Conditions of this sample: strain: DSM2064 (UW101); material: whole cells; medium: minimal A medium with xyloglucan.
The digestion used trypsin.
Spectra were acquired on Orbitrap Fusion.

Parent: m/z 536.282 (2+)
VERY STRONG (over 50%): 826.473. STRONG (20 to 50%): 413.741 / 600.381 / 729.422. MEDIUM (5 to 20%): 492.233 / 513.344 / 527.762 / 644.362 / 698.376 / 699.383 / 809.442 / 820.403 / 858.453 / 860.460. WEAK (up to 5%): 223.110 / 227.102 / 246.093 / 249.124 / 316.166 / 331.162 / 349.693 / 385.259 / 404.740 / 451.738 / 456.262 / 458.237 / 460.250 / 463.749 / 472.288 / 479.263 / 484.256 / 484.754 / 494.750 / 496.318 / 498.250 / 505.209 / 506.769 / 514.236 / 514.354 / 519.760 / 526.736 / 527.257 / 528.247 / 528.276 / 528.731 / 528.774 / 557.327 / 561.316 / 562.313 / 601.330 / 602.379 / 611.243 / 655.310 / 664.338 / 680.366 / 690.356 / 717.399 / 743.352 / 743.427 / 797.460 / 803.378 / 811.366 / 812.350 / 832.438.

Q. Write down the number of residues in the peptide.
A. Length: 9 residues.

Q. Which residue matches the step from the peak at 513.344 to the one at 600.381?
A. The peaks are 87.037 apart, matching serine (S) with residue mass 87.032.

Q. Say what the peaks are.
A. y4 = 513.344, y5 +S = 600.381, y6 +E = 729.422, y7 +P = 826.473, y7²⁺ = 413.741, y8²⁺ +M = 479.263, b2 +NM = 246.093, y4-NH3 = 496.318, y7-NH3 = 809.442, y7-H2O²⁺ = 404.740, precursor-NH3²⁺ = 527.762, int PE = 227.102, int PESPIR = 680.366

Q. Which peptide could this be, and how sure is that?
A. NMPESPIRK
Probability: 0.99
Alternative assignments: none in contention

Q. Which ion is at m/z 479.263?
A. The m/z 479.263 peak is y8²⁺, meaning the last 8 residues (MPESPIRK), charge 2+.

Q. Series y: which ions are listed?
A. y4, y5, y6, y7 and y8.

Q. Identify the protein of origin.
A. Aminotransferase (aspC, A0AAC9CWV9, Flavobacterium anhuiense), residues 10 to 18 (other genes whose proteins hold it: 1).